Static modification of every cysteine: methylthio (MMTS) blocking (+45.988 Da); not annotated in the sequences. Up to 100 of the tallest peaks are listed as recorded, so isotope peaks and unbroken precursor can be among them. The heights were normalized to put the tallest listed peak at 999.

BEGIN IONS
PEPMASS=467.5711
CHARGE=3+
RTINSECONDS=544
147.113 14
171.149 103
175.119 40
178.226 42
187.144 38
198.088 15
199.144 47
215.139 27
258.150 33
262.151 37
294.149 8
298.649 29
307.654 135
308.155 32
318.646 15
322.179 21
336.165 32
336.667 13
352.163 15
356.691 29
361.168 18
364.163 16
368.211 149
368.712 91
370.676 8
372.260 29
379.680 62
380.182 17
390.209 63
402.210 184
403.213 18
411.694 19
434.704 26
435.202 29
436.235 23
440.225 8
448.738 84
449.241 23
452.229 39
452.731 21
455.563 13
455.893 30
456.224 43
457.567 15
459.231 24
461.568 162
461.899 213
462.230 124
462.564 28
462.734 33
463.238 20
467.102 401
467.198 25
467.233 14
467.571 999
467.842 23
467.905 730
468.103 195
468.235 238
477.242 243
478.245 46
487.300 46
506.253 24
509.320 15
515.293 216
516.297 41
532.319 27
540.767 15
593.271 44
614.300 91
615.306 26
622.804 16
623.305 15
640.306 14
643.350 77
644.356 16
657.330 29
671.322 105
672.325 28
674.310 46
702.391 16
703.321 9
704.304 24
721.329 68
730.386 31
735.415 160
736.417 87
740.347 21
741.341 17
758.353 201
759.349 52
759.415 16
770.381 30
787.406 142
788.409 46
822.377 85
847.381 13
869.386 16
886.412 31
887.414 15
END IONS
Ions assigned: 175.119 -> y1, 390.209 -> y3, 477.242 -> y4, 614.300 -> y5, 307.654 -> y5^2, 671.322 -> y6, 336.165 -> y6^2, 758.353 -> y7, 379.680 -> y7^2, 886.412 -> y8, 622.804 -> y12^2, 402.210 -> b4, 515.293 -> b5, 258.150 -> b5^2, 643.350 -> b6, 322.179 -> b6^2, 730.386 -> b7, 787.406 -> b8, 506.253 -> b10^2, 459.231 -> y4-18, 298.649 -> y5-18^2, 740.347 -> y7-18, 370.676 -> y7-18^2, 869.386 -> y8-17, 434.704 -> y8-18^2, 356.691 -> b7-18^2, 770.381 -> b8-17, 540.767 -> b11-18^2, 487.300 -> a5, 702.391 -> a7, 759.415 -> a8, 461.568 -> prec-18^3, 461.899 -> prec-17^3, 467.571 -> prec^3, 308.155 -> y5^2 isotope, 336.667 -> y6^2 isotope, 380.182 -> y7^2 isotope, 403.213 -> b4 isotope, 462.230 -> prec-17^3 isotope, 462.564 -> prec-17^3 2nd isotope, 467.905 -> prec^3 isotope, 478.245 -> y4 isotope, 516.297 -> b5 isotope, 615.306 -> y5 isotope, 623.305 -> y12^2 isotope, 644.356 -> b6 isotope, 672.325 -> y6 isotope, 788.409 -> b8 isotope, 887.414 -> y8 isotope
Match: RSSALQSGHSSQR
Match confidence: confident, 99%
Mass error: -0.1 ppm | Explained intensity: 63% | Backbone bonds with an ion: 9 of 12 | Protein: AF4/FMR2 family member 4 (Aff4, Q9ESC8) | Location: 123-135 | Organism: Mus musculus | Measured neutral mass: 1399.691 Da | Residues the ladder does not order: S2-A4, S11-Q12

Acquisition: Taxon: Mus musculus. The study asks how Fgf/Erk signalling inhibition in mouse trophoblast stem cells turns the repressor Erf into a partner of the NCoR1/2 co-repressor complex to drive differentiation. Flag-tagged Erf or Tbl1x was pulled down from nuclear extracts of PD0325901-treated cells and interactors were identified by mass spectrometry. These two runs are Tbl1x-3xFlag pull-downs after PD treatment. The sample: strain: TSGFP trophoblast stem cell line; material: trophoblast stem cells; genotype: Tbl1x-3xFlag overexpression; treatment: PD0325901; dose: 3 µM; extract: anti-FLAG co-immunoprecipitation of nuclear extract, on-bead digest; method: Orbitrap Fusion Lumos. Proteins were proteolysed with trypsin. These are HCD spectra.